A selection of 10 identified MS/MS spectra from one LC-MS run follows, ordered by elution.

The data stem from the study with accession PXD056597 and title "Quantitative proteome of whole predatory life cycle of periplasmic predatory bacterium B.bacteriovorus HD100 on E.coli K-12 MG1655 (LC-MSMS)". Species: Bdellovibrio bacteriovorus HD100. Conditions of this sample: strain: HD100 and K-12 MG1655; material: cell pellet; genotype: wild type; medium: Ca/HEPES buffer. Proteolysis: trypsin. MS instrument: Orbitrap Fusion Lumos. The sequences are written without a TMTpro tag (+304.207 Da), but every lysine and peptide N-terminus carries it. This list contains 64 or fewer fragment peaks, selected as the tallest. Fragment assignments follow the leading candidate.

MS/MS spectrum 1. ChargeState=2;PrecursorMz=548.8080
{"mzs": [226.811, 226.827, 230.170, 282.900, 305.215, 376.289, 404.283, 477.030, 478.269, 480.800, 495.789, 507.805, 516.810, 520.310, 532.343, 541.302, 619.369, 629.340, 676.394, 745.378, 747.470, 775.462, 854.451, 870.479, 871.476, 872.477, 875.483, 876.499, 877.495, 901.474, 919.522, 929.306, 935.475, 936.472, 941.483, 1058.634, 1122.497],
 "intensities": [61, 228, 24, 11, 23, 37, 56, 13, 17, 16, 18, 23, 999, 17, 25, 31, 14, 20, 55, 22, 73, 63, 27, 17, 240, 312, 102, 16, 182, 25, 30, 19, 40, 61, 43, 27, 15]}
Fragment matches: 404.283 [b1], 532.343 [b2], 619.369 [b3], 676.394 [b4], 775.462 [b5], 376.289 [a1], 747.470 [a5], 516.810 [prec-CH4SO^2], 305.215 [cleaved tag]
Potential peptides: {"VQSGVM(+15.99)R": "fairly high, 90%"}
Modified residues: oxidation on M6 | Monoisotopic mass: 1095.6031 Da | Precursor error: -1.5 ppm | Observed mass: 1095.601 Da

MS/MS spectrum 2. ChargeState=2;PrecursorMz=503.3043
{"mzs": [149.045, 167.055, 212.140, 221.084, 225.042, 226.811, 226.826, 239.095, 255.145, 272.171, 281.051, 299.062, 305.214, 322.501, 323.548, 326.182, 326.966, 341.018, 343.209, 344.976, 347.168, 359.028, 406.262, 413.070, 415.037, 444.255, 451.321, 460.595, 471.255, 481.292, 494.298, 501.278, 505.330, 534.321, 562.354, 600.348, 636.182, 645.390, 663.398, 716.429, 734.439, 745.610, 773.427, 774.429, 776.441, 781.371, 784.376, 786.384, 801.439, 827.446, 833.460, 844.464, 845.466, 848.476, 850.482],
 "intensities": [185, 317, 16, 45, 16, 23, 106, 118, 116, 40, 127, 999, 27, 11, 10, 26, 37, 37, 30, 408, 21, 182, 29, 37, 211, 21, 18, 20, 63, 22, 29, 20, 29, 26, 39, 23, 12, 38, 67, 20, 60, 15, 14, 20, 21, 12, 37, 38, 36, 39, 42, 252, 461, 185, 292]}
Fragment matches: 272.171 [y2], 343.209 [y3], 444.255 [y4], 501.278 [y5], 600.348 [y6], 406.262 [b1], 505.330 [b2], 562.354 [b3], 663.398 [b4], 734.439 [b5], 255.145 [y2-NH3], 326.182 [y3-NH3], 645.390 [b4-H2O], 716.429 [b5-H2O], 494.298 [prec-H2O^2], 305.214 [cleaved tag]
Potential peptides: {"TVGTAPR": "fairly high, 90%"}
Modified residues: only the fixed ones | Monoisotopic mass: 1004.5939 Da | Precursor error: +0.1 ppm | Observed mass: 1004.594 Da

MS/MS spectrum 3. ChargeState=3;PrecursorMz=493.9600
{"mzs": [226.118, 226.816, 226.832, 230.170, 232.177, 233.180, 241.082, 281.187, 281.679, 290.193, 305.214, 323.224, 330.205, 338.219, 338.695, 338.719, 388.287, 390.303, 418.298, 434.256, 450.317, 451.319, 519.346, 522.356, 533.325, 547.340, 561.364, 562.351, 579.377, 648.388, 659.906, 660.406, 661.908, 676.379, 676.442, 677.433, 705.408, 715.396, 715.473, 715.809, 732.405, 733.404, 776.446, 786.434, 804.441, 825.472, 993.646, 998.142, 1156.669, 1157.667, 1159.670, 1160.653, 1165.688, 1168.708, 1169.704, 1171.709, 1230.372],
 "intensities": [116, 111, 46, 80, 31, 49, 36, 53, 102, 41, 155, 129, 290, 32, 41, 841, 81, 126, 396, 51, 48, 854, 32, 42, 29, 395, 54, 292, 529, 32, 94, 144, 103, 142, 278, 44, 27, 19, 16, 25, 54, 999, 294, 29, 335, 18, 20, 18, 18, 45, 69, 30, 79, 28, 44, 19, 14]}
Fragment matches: 451.319 [y1], 579.377 [y2], 290.193 [y2^2], 338.719 [y3^2], 418.298 [b1], 547.340 [b2], 676.379 [b3], 733.404 [b4], 804.441 [b5], 561.364 [y2-H2O], 562.351 [y2-NH3], 281.679 [y2-NH3^2], 330.205 [y3-NH3^2], 715.396 [b4-H2O], 786.434 [b5-H2O], 390.303 [a1], 519.346 [a2], 648.388 [a3], 705.408 [a4], 776.446 [a5], 226.118 [internal-PQ], 305.214 [cleaved tag]
Potential peptides: {"IEEGAPQK": "high, 99%"}
Modified residues: only the fixed ones | Monoisotopic mass: 1478.8590 Da | Precursor error: -0.6 ppm | Observed mass: 1478.858 Da

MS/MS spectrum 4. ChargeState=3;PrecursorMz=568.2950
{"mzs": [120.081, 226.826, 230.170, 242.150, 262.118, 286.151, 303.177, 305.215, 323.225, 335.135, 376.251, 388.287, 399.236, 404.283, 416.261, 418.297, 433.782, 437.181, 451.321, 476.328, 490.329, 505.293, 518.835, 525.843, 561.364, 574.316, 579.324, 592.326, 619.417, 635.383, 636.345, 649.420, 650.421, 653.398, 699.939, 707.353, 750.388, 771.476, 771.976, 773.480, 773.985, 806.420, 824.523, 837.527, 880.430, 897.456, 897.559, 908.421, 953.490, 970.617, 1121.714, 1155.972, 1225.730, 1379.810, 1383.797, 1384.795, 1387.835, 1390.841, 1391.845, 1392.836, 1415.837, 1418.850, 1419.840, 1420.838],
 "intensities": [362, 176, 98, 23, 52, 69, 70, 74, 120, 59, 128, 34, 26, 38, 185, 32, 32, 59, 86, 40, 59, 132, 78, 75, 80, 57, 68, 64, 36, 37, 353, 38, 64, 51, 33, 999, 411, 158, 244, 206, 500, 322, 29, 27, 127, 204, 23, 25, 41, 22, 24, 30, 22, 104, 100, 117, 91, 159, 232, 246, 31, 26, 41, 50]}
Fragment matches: 303.177 [y2], 416.261 [y3], 579.324 [y4], 636.345 [y5], 750.388 [y6], 897.456 [y7], 376.251 [b1], 505.293 [b2], 592.326 [b3], 707.353 [b4], 806.420 [b5], 953.490 [b6], 286.151 [y2-NH3], 399.236 [y3-NH3], 880.430 [y7-NH3], 574.316 [b3-H2O], 242.150 [internal-IQ], 262.118 [internal-FN], 335.135 [internal-NGY], 120.081 [imm. F], 305.215 [cleaved tag]
Potential peptides: {"AESDVFNGYIQR": "high, 99%"}
Modified residues: only the fixed ones | Monoisotopic mass: 1701.8647 Da | Precursor error: -0.9 ppm | Observed mass: 1701.863 Da

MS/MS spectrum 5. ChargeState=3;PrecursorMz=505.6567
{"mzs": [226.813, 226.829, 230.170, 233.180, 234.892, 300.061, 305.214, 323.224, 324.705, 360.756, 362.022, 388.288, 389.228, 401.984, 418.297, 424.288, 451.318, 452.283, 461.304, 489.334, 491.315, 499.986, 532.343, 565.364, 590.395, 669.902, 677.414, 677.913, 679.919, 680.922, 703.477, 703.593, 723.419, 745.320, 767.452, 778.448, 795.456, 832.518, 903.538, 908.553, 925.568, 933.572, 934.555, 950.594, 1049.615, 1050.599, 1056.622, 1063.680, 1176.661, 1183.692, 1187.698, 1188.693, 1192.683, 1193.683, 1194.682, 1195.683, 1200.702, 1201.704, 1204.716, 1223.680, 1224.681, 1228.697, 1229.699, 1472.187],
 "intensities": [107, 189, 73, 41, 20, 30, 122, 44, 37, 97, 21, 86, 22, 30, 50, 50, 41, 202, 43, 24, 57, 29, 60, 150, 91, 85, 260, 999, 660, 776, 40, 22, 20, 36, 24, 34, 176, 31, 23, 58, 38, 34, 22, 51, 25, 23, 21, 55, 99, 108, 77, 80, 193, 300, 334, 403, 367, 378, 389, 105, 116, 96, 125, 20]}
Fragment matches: 360.756 [y3^2], 950.594 [y5], 1063.680 [y6], 532.343 [y6^2], 452.283 [b1], 565.364 [b2], 795.456 [b4], 590.395 [y2-NH3], 703.477 [y3-NH3], 832.518 [y4-NH3], 933.572 [y5-NH3], 424.288 [a1], 499.986 [prec-NH3^3], 305.214 [cleaved tag]
Potential peptides: {"FLTEIKR": "fairly high, 90%"}
Modified residues: only the fixed ones | Monoisotopic mass: 1513.9477 Da | Precursor error: +0.3 ppm | Observed mass: 1513.948 Da

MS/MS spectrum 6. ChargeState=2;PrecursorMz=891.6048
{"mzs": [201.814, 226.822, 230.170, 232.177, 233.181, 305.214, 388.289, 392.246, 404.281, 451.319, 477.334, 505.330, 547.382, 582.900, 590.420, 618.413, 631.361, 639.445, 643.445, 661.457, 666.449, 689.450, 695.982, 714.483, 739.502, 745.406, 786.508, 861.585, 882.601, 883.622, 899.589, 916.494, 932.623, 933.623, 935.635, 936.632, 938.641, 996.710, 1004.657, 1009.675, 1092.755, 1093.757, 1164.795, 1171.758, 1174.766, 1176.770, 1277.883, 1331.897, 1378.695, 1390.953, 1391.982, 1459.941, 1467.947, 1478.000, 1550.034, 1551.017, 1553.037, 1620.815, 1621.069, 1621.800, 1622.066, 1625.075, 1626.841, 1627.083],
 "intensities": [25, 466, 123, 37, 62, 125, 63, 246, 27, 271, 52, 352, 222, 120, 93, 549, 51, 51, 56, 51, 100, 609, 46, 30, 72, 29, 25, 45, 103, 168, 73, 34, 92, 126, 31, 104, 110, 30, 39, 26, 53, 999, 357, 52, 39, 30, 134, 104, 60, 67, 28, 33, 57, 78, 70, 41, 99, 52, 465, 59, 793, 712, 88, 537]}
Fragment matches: 451.319 [y1], 883.622 [y2], 996.710 [y3], 1093.757 [y4], 547.382 [y4^2], 1164.795 [y5], 582.900 [y5^2], 1277.883 [y6], 639.445 [y6^2], 1390.953 [y7], 695.982 [y7^2], 392.246 [b1], 505.330 [b2], 618.413 [b3], 689.450 [b4], 786.508 [b5], 899.589 [b6], 1331.897 [b7], 666.449 [b7^2], 477.334 [a2], 590.420 [a3], 661.457 [a4], 882.601 [prec-H2O^2], 643.445 [internal-PLK], 714.483 [internal-APLK], 305.214 [cleaved tag]
Potential peptides: {"SLLAPLKK": "high, 99%"}
Modified residues: only the fixed ones | Monoisotopic mass: 1781.1960 Da | Precursor error: -0.5 ppm | Observed mass: 1781.195 Da

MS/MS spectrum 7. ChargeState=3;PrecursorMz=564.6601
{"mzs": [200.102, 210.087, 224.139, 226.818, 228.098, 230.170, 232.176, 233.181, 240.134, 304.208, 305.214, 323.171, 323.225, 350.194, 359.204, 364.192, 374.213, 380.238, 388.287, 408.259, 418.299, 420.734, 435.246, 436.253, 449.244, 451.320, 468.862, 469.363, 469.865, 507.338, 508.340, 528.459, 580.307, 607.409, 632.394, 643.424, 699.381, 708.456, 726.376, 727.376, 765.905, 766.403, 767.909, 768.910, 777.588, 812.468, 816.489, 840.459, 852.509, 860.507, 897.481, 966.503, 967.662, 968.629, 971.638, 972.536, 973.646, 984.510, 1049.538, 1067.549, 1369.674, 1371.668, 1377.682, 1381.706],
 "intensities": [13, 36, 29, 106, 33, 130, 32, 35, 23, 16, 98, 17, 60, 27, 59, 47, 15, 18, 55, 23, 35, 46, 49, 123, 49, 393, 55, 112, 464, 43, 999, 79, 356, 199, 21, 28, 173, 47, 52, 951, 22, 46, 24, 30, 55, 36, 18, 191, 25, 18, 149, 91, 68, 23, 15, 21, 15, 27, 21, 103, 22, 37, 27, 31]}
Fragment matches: 451.320 [y1], 508.340 [y2], 607.409 [y3], 304.208 [y3^2], 708.456 [y4], 852.509 [y6], 436.253 [b1], 580.307 [b3], 727.376 [b4], 840.459 [b5], 897.481 [b6], 984.510 [b7], 966.503 [b7-H2O], 1067.549 [b8-H2O], 408.259 [a1], 699.381 [a4], 812.468 [a5], 305.214 [cleaved tag]
Potential peptides: {"MSGFLGSTVGK": "high, 99%"}
Modified residues: only the fixed ones | Monoisotopic mass: 1690.9573 Da | Precursor error: +0.7 ppm | Observed mass: 1690.958 Da

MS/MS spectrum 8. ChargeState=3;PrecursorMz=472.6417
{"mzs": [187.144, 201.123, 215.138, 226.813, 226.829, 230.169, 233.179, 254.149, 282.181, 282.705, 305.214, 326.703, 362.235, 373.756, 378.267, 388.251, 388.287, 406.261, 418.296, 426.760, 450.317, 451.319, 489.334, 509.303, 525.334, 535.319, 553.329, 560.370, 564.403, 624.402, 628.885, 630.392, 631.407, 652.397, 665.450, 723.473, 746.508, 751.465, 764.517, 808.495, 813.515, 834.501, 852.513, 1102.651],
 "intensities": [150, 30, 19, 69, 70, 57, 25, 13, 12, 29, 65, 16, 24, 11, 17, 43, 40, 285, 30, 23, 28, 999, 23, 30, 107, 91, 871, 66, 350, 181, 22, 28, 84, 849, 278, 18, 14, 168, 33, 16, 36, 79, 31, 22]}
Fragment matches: 451.319 [y1], 564.403 [y2], 282.705 [y2^2], 665.450 [y3], 764.517 [y4], 406.261 [b1], 553.329 [b2], 652.397 [b3], 751.465 [b4], 852.513 [b5], 746.508 [y4-H2O], 373.756 [y4-H2O^2], 535.319 [b2-H2O], 834.501 [b5-H2O], 378.267 [a1], 525.334 [a2], 624.402 [a3], 723.473 [a4], 187.144 [internal-TL-CO], 201.123 [internal-VT], 215.138 [internal-TL], 305.214 [cleaved tag]
Potential peptides: {"TFVVTLK": "high, 99%"}
Modified residues: only the fixed ones | Monoisotopic mass: 1414.9045 Da | Precursor error: -0.9 ppm | Observed mass: 1414.903 Da

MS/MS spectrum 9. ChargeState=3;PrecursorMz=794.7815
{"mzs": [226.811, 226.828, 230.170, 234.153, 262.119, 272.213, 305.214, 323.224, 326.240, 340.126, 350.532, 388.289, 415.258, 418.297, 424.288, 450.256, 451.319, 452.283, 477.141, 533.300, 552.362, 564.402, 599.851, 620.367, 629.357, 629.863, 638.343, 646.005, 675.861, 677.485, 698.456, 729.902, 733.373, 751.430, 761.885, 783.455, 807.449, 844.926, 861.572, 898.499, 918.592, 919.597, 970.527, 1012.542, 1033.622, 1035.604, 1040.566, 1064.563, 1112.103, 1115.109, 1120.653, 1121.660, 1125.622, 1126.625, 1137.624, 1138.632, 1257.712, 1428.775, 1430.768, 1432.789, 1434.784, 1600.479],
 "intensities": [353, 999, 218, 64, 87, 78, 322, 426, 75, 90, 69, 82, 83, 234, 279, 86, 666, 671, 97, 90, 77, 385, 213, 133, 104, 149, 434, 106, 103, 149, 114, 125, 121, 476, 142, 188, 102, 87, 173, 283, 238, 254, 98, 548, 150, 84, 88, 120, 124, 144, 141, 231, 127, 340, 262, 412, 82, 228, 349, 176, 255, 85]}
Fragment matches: 451.319 [y1], 564.402 [y2], 677.485 [y3], 861.572 [y5], 918.592 [y6], 1033.622 [y7], 1120.653 [y8], 1257.712 [y9], 629.357 [y9^2], 452.283 [b1], 638.343 [b3], 751.430 [b4], 898.499 [b5], 1012.542 [b6], 1125.622 [b7], 807.449 [y12-H2O^2], 424.288 [a1], 340.126 [internal-HSD], 305.214 [cleaved tag], 629.863 [y9^2+i], 919.597 [y6+i]
Potential peptides: {"FADLFNIHSDGPSLLK": "high, 99%"}
Modified residues: only the fixed ones | Monoisotopic mass: 2381.3240 Da | Precursor error: -0.6 ppm | Observed mass: 2381.323 Da

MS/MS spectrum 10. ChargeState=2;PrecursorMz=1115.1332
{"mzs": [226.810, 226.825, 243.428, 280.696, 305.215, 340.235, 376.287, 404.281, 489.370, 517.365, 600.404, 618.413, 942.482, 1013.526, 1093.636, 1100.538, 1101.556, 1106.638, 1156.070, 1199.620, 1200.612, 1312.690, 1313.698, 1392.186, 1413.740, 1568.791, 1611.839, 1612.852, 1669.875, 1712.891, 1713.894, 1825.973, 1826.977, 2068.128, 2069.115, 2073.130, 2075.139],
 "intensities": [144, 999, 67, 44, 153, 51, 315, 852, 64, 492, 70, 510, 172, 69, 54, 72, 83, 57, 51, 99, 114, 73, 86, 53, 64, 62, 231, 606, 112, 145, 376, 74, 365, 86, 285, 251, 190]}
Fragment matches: 942.482 [y8], 1013.526 [y9], 1100.538 [y10], 1199.620 [y11], 1312.690 [y12], 1413.740 [y13], 1611.839 [y15], 1712.891 [y16], 1825.973 [y17], 404.281 [b1], 517.365 [b2], 618.413 [b3], 600.404 [b3-H2O], 376.287 [a1], 489.370 [a2], 1106.638 [prec-NH3^2], 305.215 [cleaved tag], 1313.698 [y12+i]
Potential peptides: {"VITPTTIVSAPGVFYFGR": "high, 99%"}
Modified residues: only the fixed ones | Monoisotopic mass: 2228.2530 Da | Precursor error: -0.5 ppm | Observed mass: 2228.252 Da